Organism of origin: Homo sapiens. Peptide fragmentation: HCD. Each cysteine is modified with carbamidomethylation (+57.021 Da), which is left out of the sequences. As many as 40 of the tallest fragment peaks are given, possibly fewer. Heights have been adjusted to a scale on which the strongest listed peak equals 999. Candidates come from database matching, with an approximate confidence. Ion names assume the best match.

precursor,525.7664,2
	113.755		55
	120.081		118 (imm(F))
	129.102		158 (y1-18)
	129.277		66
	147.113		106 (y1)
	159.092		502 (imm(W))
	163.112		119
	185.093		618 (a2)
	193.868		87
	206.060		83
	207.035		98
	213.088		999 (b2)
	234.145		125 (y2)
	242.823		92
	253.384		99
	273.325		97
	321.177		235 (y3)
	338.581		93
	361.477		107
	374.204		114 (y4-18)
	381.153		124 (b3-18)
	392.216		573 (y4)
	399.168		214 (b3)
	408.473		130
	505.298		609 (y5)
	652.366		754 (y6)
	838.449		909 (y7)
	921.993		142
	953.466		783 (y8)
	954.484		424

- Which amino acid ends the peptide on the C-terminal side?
  The residue is lysine (K).

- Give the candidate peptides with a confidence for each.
    PDWFIASSK - 0.99

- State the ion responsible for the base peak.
  The peak at m/z 213.088 comes from b2, that is, the first 2 residues (PD), charge 1+.

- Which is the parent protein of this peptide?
  Interleukin-36 gamma (IL36G, Q9NZH8), residues 136 to 144.

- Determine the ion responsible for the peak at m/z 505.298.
  The peak at m/z 505.298 is the ion y5, which here means the last 5 residues (IASSK), charge 1+.

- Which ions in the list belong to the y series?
  y1, y2, y3, y4, y5, y6, y7 and y8.